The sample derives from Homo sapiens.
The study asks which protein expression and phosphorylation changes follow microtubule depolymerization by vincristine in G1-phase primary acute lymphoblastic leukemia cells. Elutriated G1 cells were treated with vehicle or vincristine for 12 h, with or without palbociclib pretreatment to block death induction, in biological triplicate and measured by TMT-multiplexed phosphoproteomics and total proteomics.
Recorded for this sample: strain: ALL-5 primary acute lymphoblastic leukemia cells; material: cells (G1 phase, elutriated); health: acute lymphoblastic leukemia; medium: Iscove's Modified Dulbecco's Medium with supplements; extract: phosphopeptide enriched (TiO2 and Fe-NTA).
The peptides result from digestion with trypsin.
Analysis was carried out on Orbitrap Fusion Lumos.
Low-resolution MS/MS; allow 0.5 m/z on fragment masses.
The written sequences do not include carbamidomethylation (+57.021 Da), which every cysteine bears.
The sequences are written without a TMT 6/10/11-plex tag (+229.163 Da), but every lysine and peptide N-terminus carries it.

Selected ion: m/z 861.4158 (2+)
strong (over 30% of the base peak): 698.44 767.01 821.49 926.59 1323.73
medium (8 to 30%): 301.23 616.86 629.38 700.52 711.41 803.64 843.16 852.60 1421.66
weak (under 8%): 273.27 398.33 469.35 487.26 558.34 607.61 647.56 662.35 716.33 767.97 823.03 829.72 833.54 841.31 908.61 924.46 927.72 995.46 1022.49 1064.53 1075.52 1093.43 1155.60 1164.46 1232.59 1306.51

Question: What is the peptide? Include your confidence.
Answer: APACS(+79.97)PEAAAAQLR (prob. 99%)

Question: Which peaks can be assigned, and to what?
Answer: 487.26 y4 | 558.34 y5 +A | 700.52 y7 +AA | 926.59 y9 +PE | 1421.66 y13 | 711.41 y13^2 | 301.23 b1 +A | 1022.49 b7 | 1164.46 b9 +AA | 908.61 y9-H2O | 1155.60 y11-H3PO4 | 1323.73 y13-H3PO4 | 662.35 y13-H3PO4^2 | 698.44 b5-H3PO4 | 924.46 b7-H3PO4 | 273.27 a1 | 629.38 b4 or y6 | 852.60 prec-H2O^2 | 927.72 y9 M+1

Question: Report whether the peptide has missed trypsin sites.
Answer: Missed cleavages: none.

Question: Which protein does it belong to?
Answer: F-BAR domain only protein 1 (FCHO1, O14526), residues 368 to 381.

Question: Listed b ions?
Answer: b1, b7 and b9.